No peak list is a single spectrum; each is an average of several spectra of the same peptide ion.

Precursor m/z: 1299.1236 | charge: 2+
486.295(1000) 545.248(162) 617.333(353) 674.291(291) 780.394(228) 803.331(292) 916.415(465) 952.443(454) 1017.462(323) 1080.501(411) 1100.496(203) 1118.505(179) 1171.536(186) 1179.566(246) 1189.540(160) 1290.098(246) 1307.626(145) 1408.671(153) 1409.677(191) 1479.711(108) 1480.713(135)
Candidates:
#1 AGDSTLEELTTATQVQGDYMPITR - almost certain
Formula: C109H177N29O42S
Cleavages seen: 14 of 23
Order not fixed by the main ion series: A1-L6, G17-D18, P21-R24
Peak assignments:
- y4, 486.295
- b6, 545.248
- y5, 617.333
- b7, 674.291
- y6, 780.394
- b8, 803.331
- b9, 916.415
- y8, 952.443
- b10, 1017.462
- y9, 1080.501
- b11-H2O, 1100.496
- b11, 1118.505
- b12-H2O, 1171.536
- y10, 1179.566
- b12, 1189.540
- prec-H2O^2+, 1290.098
- y11, 1307.626
- y12, 1408.671
- y12 M+1, 1409.677
- y13, 1479.711
- y13 M+1, 1480.713

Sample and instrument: Sample origin: Zea mays. The experiment used CID for fragmentation.